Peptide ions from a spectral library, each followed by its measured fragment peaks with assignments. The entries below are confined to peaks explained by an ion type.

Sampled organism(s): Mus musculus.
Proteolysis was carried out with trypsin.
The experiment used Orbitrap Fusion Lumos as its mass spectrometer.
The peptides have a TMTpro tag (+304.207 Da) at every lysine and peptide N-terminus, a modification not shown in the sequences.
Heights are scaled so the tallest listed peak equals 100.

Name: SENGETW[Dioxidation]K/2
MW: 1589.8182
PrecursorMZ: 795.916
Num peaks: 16
305.214 100 intact tag
364.250 11 a_1
392.246 29 b_1
451.320 81 y_1
521.285 22 b_2
635.332 29 b_3
652.363 24 y_2-NH3
669.389 21 y_2
692.353 13 b_4
770.439 34 y_3
793.396 13 a_5
821.396 40 b_5
922.443 21 b_6
956.500 22 y_5
1070.542 24 y_6
1199.583 12 y_7
Posterior probability: 0.90

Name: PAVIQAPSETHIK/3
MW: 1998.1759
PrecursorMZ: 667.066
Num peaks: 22
110.071 34 Imm-H
169.097 7 AP internal
242.150 11 IQ internal
305.214 26 intact tag
314.133 7 PSE internal
351.235 16 y_3^2+
415.182 8 PSET internal
451.320 100 y_1
544.376 8 a_3
564.404 53 y_2
572.373 89 b_3
593.843 9 y_8^2+
685.457 55 b_4
701.462 29 y_3
718.396 10 b_11^2+
785.519 8 a_5
802.510 15 y_4
813.515 37 b_5
884.553 46 b_6
1018.585 10 y_6
1115.639 60 y_7
1186.674 13 y_8
Posterior probability: 0.99

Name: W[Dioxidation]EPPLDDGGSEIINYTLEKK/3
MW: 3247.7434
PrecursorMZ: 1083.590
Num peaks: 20
136.075 5 Imm-Y
305.214 14 intact tag
442.314 8 y_2^2+
451.320 29 y_1
523.283 39 b_1
538.250 16 PPLDD internal
595.268 8 PPLDDG internal
613.902 10 y_5^2+
624.331 23 a_2
652.326 100 b_2
749.377 22 b_3
883.623 13 y_2
959.518 15 b_5
1012.667 16 y_3
1074.546 23 b_6
1189.567 9 b_7
1226.797 18 y_5
1503.908 11 y_7
1519.681 13 b_11
1616.983 10 y_8
Posterior probability: 0.90